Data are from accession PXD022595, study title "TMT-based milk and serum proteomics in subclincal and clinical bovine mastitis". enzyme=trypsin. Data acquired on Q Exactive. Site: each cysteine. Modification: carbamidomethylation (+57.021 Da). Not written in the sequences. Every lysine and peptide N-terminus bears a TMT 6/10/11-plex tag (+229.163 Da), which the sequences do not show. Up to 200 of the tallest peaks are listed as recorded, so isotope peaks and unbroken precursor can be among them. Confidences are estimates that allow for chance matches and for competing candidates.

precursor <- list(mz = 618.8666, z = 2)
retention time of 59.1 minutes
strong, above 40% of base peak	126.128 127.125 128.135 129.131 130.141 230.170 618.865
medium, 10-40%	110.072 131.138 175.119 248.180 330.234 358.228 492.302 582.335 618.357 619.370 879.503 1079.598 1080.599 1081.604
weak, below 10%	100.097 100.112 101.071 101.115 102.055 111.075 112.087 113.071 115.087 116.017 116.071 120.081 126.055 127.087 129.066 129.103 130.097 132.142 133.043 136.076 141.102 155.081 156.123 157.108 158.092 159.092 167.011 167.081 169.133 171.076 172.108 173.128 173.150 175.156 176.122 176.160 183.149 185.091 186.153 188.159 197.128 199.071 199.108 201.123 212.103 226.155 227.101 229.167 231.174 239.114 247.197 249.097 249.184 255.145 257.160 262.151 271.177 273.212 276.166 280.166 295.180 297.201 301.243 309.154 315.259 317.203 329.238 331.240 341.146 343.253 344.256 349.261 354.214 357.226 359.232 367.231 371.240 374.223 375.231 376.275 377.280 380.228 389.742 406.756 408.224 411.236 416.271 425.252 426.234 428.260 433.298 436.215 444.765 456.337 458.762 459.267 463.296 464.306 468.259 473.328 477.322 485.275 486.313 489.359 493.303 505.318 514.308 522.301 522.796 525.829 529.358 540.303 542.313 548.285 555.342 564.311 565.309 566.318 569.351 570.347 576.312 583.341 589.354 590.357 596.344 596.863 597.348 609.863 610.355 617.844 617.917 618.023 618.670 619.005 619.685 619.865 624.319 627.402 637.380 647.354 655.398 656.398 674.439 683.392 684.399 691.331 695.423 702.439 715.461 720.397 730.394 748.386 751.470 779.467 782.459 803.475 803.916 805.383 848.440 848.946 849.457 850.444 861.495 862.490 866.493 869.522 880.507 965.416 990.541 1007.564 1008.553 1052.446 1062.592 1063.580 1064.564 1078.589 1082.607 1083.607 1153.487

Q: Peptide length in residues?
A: Its length is 10 residues.

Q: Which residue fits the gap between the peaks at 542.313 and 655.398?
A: Spacing 113.085 -> leucine or isoleucine (L/I), residue mass 113.084.

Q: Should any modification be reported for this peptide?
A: No reportable modification.

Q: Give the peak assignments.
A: 101.071 [imm. Q], 112.087 [imm. R-NH3], 126.128 [tag reporter], 127.125 [tag reporter], 128.135 [tag reporter], 129.131 [tag reporter], 130.141 [tag reporter], 131.138 [tag reporter], 132.142 [tag reporter iso1], 157.108 [y1-H2O+], 158.092 [y1-NH3+], 175.119 [y1+], 176.122 [y1+ iso1], 212.103 [int PGG], 230.170 [whole tag], 231.174 [whole tag iso1], 257.160 [y2-NH3+], 309.154 [int PGGP], 330.234 [a1+], 331.240 [a1+ iso1], 354.214 [y3-NH3+], 358.228 [b1+], 359.232 [b1+ iso1], 371.240 [y3+], 408.224 [int PGGPV], 411.236 [y4-NH3+], 428.260 [y4+], 468.259 [y5-NH3+], 542.313 [b3+], 565.309 [y6-NH3+], 582.335 [y6+], 583.341 [y6+ iso1], 609.863 [prec-H2O++], 610.355 [prec-NH3++], 618.865 [prec++], 619.370 [prec++ iso1], 627.402 [a4+], 637.380 [b4-H2O+], 655.398 [b4+], 656.398 [b4+ iso1], 695.423 [y7+], 782.459 [y8+], 861.495 [y9-H2O+], 866.493 [b7+], 879.503 [y9+], 880.507 [y9+ iso1]

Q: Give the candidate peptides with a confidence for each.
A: QPSIPGGPVR
Estimated confidence: confident

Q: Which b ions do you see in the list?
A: b1, b3, b4 and b7.

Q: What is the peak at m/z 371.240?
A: The peak at m/z 371.240 is y3+: the last 3 residues (PVR), charge 1+.

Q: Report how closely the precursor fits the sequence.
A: Theory gives m/z 618.8667; the error is then -0.2 ppm.

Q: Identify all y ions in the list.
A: y1, y3, y4, y6, y7, y8 and y9.